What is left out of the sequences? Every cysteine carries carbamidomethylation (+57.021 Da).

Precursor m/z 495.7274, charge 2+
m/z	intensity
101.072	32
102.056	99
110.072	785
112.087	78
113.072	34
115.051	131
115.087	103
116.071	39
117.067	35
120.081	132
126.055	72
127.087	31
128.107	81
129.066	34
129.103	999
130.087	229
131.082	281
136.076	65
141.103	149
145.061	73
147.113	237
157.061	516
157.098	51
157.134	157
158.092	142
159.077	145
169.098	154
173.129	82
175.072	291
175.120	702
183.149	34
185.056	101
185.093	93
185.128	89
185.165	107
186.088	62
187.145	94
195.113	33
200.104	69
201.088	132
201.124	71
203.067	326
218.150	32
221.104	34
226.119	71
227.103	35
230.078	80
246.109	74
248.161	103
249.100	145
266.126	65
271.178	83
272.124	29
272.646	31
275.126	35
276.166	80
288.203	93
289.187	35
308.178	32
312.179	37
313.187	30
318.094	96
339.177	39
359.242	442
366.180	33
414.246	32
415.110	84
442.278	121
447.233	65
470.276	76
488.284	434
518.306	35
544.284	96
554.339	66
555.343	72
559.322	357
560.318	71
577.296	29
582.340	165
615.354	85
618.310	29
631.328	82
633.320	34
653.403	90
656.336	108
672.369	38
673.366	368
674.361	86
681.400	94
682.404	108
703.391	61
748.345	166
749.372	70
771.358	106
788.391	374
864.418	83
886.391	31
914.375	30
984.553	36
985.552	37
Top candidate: SDDNAEALR - 0.99
Formula: C38H63N13O18; Calculated mass: 989.4414 Da; Protein: Adenylate kinase (adk-1, Q9HE76); Location: 202-210; Organism: Neurospora crassa
Matched peaks: 175.12 (y1), 359.24 (y3), 488.28 (y4), 788.39 (y7), 673.37 (y6), 559.32 (y5), 203.07 (b2), 175.07 (a2), 158.09 (y1-NH3), 656.34 (y6-NH3), 185.06 (b2-H2O), 102.06 (imm(E)), 318.09 (b3), 288.20 (y2), 415.11 (b4-NH3), 271.18 (y2-NH3), 112.09 (imm(R-NH3)), 470.28 (y4-H2O), 886.39 (y8-NH3), 272.12 (internal AEA)

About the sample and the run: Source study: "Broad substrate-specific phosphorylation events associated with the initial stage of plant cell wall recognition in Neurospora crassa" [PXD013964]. The sample comes from Neurospora crassa. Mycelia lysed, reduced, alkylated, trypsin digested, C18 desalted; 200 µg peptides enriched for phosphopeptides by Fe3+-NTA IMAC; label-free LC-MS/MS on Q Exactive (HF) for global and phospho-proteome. The proteins underwent trypsin digestion.